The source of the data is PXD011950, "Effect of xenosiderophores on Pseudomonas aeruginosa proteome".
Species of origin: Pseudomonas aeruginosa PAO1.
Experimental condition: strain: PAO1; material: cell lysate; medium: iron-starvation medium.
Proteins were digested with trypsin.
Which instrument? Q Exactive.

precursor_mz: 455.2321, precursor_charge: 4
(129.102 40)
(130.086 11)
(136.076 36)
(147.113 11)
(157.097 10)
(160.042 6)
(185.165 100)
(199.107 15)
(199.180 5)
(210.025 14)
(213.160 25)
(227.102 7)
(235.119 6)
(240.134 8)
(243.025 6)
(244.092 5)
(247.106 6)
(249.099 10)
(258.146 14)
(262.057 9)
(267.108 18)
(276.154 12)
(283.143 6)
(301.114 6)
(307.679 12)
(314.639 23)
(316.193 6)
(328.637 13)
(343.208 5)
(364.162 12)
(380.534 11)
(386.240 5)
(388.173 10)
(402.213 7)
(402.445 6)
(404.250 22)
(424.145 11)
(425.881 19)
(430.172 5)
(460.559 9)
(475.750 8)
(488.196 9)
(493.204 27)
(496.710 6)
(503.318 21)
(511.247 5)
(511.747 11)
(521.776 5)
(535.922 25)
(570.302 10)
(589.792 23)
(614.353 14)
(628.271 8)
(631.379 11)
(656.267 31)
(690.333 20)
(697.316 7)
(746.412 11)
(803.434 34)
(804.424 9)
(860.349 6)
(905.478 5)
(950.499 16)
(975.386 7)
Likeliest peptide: VLPEHEYFGDQVKEK
Match confidence: high
Formula: C83H124N20O26; Precursor error: -0.1 ppm; Intensity explained: 68%
Ion assignments:
y1-H2O	129.102
y1-NH3	130.086
Y immonium	136.076
y1	147.113
a2	185.165
PE-CO internal	199.107
b2	213.160
PE internal	227.102
DQ internal	244.092
EH-H2O internal	249.099
y2-H2O	258.146
EH internal	267.108
y2	276.154
GDQ internal	301.114
y5-NH3 2+	307.679
y5 2+	316.193
PEH internal	364.162
y3-H2O	386.240
y7 2+	402.213
y3	404.250
HEY internal	430.172
y11 3+	460.559
y8 2+	475.750
PEHE internal	493.204
y4	503.318
y13 3+	535.922
y5-NH3	614.353
y5	631.379
PEHEY internal	656.267
y11 2+	690.333
y6	746.412
y7	803.434
y8	950.499